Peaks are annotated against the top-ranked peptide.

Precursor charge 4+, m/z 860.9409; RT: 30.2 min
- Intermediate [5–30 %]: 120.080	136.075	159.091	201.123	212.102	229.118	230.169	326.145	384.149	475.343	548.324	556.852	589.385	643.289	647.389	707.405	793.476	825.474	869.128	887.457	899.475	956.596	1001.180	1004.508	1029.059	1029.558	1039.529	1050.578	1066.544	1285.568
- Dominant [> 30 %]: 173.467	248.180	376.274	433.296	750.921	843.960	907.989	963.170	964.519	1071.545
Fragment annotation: 136.08 (immonium Y), 159.09 (immonium W), 201.12 (a2), 212.10 (PN internal), 229.12 (b2), 230.17 (tag ion), 326.15 (PNN internal), 376.27 (y1), 433.30 (y2), 548.32 (y3), 556.85 (y8 2+), 643.29 (b11 2+), 647.39 (y4), 707.41 (y10 2+), 750.92 (y11 2+), 843.96 (y12 2+), 899.48 (y13-NH3 2+), 907.99 (y13 2+), 956.60 (y7), 963.17 (y22 3+), 1001.18 (y23 3+), 1029.06 (y15 2+), 1029.56 (y15 2+ isotope), 1071.55 (y25 3+), 1285.57 (b11)
First choice: LDPNNPADREYVELQWSWDRPLVVDGK(+229.16) (confidence 99%)
Molecular formula: C152[13C]4H235N40[15N]O47
Calculated monoisotopic mass: 3439.7364 Da
From protein: Elongation factor 1-gamma-like protein (CTHT_0067860, G0SGX0)
Location: 376-402
Taxon: Chaetomium thermophilum
Order taken from the database: L1-D2, P3-N4, P6-Y11, E13-L14, W18-D19, P21-V23

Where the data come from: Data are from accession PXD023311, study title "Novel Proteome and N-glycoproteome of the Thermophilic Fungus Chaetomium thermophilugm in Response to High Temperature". The material is from Thermochaetoides thermophila. Digestion enzyme: trypsin. Fragmentation was carried out by HCD, with Q Exactive Plus as the instrument.